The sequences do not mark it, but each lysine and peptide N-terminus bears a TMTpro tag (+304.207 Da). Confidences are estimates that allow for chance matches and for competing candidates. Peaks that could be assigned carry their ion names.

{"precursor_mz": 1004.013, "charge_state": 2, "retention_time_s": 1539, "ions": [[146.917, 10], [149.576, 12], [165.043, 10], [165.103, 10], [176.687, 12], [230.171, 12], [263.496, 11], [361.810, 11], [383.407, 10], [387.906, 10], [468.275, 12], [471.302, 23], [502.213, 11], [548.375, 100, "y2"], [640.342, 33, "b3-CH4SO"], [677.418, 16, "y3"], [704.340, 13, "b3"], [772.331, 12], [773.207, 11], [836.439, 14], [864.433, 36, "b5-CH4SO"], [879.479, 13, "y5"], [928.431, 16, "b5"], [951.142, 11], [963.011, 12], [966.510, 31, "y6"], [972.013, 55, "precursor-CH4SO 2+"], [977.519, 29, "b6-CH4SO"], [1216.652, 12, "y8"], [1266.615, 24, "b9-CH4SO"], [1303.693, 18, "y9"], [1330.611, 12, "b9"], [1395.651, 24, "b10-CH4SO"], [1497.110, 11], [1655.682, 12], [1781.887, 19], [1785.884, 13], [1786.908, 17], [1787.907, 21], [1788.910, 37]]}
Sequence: M[Oxidation]HDSHLSSDEPK (secure, 99%)
Chemical formula: C72[13C]14H137N19[15N]4O29S | Explained intensity: 56% | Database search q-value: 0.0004 | From protein: Excitatory amino acid transporter 2 (Slc1a2, P43006) | Organism: Mus musculus

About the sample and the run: The material is from Mus musculus. Recorded for this sample: run type: fraction series; material: hippocampus; fraction: 34. Digest: trypsin. Tandem mass spectra were obtained on Orbitrap Exploris 480 by means of HCD fragmentation.